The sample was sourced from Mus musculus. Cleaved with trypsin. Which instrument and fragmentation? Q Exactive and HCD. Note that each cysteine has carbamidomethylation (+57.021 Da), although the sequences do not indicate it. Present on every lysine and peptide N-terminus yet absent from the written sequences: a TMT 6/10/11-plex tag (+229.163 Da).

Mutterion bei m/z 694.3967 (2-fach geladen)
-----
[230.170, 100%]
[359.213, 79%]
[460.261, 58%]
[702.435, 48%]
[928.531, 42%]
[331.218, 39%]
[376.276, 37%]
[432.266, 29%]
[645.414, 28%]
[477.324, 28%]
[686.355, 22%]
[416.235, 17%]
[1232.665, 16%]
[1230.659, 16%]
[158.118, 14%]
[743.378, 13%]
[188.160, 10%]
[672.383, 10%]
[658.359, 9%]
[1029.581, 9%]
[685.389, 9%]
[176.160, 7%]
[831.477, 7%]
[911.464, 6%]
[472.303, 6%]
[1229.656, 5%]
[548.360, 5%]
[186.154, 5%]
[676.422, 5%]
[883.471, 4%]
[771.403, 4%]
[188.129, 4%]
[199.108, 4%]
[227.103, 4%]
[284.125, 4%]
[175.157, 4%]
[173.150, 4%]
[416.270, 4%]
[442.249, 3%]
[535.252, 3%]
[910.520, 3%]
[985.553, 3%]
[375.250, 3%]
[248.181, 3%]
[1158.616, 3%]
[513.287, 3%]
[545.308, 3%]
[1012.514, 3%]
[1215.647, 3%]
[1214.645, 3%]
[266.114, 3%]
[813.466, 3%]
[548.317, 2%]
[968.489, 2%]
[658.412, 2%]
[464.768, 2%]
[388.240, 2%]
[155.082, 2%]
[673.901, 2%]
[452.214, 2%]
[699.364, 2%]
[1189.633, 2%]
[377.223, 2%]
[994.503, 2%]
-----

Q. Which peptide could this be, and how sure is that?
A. ETPEGPATK
Confidence: 99%
Next best: none found

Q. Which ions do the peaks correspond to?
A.
int(GP)	155.082
int(TP)	199.108
int(PE)	227.103
cleaved tag	230.170
int(PEG-18)	266.114
int(PEG)	284.125
a1	331.218
b1	359.213
y1	376.276
a2	432.266
b2-18	442.249
int(PEGPA)	452.214
b2	460.261
y7^2	464.768
y2	477.324
y3	548.360
y4	645.414
a4	658.359
p-18^2	685.389
b4	686.355
y5	702.435
b5	743.378
y6-18	813.466
y6	831.477
a7	883.471
y7-18	910.520
b7	911.464
y7	928.531
b8-18	994.503
b8	1012.514
y8	1029.581